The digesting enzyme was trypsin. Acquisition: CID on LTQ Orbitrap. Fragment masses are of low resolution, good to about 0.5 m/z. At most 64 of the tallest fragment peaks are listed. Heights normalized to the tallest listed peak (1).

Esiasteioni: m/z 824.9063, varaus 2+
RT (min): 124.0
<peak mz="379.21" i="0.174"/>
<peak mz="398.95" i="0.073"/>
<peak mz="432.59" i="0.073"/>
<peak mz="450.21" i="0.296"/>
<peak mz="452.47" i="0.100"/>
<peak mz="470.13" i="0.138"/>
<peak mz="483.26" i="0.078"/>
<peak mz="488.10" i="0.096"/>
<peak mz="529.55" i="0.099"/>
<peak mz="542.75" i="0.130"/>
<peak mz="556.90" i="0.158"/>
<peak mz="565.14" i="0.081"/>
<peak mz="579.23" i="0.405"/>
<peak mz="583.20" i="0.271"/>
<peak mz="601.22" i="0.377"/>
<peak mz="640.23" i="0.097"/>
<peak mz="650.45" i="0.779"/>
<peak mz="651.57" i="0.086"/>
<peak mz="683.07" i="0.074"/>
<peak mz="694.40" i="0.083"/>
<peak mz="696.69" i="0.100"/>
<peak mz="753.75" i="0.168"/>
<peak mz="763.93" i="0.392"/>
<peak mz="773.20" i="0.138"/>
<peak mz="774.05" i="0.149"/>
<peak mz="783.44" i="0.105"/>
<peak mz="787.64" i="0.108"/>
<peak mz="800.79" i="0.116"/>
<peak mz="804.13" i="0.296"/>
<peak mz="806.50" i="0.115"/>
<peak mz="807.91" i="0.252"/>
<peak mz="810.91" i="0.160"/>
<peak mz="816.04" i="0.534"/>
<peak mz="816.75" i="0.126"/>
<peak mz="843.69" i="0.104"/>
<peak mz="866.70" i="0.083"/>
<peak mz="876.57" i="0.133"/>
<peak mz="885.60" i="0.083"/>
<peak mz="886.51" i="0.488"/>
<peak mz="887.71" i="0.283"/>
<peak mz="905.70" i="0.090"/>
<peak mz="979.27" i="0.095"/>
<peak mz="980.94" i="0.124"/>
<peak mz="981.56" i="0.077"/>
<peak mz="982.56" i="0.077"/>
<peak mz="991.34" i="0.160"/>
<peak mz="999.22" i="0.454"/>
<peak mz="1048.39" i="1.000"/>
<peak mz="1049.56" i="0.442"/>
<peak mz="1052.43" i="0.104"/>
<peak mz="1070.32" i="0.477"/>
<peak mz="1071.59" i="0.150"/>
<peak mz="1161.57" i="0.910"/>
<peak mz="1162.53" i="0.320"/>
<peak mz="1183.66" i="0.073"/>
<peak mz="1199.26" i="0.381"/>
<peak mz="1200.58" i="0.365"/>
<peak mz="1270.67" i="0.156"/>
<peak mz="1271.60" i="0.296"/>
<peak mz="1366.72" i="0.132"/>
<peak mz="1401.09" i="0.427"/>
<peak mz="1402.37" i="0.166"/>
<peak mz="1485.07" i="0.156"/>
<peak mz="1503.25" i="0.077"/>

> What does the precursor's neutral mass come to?
1647.798 Da, obtained as 2 × (m/z − 1.00728).

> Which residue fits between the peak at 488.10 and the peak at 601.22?
Gap 113.12: leucine or isoleucine (L/I), residue mass 113.08.

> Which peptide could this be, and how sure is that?
AADTEIGDLIAEAMTK
Chance of being right: 0.99

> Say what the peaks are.
379.21 → y3
450.21 → y4
470.13 → b5-H2O
488.10 → b5
579.23 → y5
583.20 → b6-H2O
601.22 → b6
640.23 → b7-H2O
650.45 → y6
651.57 → y6 isotope
753.75 → y14 2+
773.20 → b8
816.04 → p-H2O 2+
876.57 → y8
886.51 → b9
887.71 → b9 isotope
981.56 → b10-H2O
982.56 → b10-NH3
991.34 → y9
999.22 → b10
1048.39 → y10
1049.56 → y10 isotope
1052.43 → b11-H2O
1070.32 → b11
1161.57 → y11
1162.53 → y11 isotope
1270.67 → b13

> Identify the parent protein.
Chaperonin GroEL (groL, A0A4P9CBZ7), residues 151 to 166.